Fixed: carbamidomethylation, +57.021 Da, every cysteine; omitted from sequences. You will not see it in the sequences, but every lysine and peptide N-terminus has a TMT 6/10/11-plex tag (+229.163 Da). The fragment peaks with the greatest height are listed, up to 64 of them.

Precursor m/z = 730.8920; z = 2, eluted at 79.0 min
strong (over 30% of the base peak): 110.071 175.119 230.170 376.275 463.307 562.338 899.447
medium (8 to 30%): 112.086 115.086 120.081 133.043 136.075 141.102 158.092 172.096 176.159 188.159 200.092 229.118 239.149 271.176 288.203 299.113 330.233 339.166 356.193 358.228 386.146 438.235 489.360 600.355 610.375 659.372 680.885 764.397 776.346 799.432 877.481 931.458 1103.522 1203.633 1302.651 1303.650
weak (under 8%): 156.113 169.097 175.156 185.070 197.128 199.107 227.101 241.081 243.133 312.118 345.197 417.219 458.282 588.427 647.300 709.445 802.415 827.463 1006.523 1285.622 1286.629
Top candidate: QLESN(+0.98)EIEIR (confidence 98%)
Formula: C59[13C]4H106N15[15N]O23 | Precursor mass error: -1.8 ppm | Backbone bonds with an ion: 6 of 9 | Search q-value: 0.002 | From protein: Ras association domain-containing protein 8 (RASSF8, Q8NHQ8) | Residues: 183-192 | Neutral mass: 1459.769 Da | Order taken from the database: L2-E3, S4-N5, I7-E8
Fragment matches:
| m/z | ion |
|---|---|
| 230.170 | intact tag |
| 175.119 | y1 |
| 358.228 | b1 |
| 288.203 | y2 |
| 659.372 | y5 |
| 112.086 | immonium R-NH3 |
| 330.233 | a1 |
| 600.355 | b3 |
| 158.092 | y1-NH3 |
| 931.458 | b6 |
| 271.176 | y2-NH3 |
| 802.415 | b5 |

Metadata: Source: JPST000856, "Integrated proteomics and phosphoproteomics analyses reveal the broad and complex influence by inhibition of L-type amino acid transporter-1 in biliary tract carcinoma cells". Sample: Homo sapiens. The sample: strain: KKU-100; material: biliary tract cancer cells; extract: whole proteome. Digestion protease: trypsin. MS/MS acquired on Q Exactive.